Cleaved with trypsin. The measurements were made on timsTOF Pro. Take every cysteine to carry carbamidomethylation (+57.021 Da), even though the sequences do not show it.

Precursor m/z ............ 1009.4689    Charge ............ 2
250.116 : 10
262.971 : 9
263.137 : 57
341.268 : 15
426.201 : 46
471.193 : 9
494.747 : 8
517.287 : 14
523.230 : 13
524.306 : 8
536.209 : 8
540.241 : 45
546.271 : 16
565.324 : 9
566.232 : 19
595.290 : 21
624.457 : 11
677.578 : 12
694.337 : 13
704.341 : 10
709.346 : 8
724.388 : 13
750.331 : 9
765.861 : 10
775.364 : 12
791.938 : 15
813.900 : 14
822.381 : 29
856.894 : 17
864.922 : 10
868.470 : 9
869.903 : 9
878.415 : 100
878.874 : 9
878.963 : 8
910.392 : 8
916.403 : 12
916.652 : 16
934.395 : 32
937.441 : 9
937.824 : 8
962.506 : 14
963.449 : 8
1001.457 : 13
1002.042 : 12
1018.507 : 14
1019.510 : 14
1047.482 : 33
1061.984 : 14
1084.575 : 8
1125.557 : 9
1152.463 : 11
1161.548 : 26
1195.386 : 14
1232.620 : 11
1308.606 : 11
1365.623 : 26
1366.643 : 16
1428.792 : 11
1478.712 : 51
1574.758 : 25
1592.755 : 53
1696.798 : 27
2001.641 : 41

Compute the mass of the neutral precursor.
2016.923 Da, where the mass equals 2 times (m/z − 1.00728).

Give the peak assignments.
263.137,y2 +PF
426.201,y3 +Y
540.241,y4 +N
934.395,b8
1047.482,b9 +L
1161.548,b10 +N
1308.606,b11 +F
1365.623,b12 +G
1478.712,b13 +I
1592.755,b14 +N
878.415,b15++ +Y
536.209,b4-H2O
916.403,b8-H2O
1574.758,b14-H2O
869.903,b15-NH3++

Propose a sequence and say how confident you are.
EYNFGHSVLNFGINYPF (confidence 0.99)